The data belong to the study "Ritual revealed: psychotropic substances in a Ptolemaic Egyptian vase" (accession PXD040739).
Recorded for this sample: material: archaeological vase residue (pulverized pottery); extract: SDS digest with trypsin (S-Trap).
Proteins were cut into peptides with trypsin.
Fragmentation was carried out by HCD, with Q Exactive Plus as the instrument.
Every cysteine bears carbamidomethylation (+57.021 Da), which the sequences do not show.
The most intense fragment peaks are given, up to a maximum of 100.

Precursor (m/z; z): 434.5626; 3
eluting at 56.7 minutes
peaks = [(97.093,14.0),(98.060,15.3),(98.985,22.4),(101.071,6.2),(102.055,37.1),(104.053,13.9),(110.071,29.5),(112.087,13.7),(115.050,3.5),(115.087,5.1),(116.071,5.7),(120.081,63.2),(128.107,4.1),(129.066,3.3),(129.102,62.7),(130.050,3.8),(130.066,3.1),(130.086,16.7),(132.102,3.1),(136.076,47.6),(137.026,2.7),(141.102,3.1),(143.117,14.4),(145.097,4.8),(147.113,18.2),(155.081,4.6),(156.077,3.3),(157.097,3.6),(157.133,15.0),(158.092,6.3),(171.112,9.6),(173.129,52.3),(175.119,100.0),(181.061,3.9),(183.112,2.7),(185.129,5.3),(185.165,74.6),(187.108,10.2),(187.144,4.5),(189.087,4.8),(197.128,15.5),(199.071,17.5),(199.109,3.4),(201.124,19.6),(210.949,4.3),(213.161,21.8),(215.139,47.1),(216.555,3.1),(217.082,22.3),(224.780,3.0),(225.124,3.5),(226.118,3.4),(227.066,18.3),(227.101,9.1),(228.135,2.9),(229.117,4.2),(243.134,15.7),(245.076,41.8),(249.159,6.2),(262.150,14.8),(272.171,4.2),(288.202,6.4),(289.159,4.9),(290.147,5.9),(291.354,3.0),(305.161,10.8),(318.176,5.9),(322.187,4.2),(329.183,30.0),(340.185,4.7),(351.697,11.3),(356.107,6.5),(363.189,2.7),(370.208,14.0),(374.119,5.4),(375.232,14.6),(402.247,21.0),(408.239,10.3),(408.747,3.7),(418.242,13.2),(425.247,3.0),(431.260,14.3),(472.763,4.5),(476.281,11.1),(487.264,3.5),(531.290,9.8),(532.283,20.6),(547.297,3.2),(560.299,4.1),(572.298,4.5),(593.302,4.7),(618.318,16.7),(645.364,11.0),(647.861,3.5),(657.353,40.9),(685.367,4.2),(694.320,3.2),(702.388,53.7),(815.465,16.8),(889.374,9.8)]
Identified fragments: {"y1 +R": 175.119, "y2 +D": 290.147, "y3 +K": 418.242, "y4 +N": 532.283, "y5 +I": 645.364, "y6 +G": 702.388, "y6++": 351.697, "y7 +L": 815.465, "y7++": 408.239, "y8++ +E": 472.763, "b2 +LE": 243.134, "y1-NH3": 158.092, "y6-NH3": 685.367, "b2-H2O": 225.124, "a2": 215.139, "int EDE-H2O": 356.107, "int EDE": 374.119, "imm E": 102.055, "imm R-NH3": 112.087}
Peptide candidates:
  LEDELGINKDR (prob. 99%)
Chemical formula: C54H92N16O21 | Intensity explained: 27% | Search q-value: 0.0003 | Observed mass: 1300.666 Da | Order not shown by the fragments: L1-E2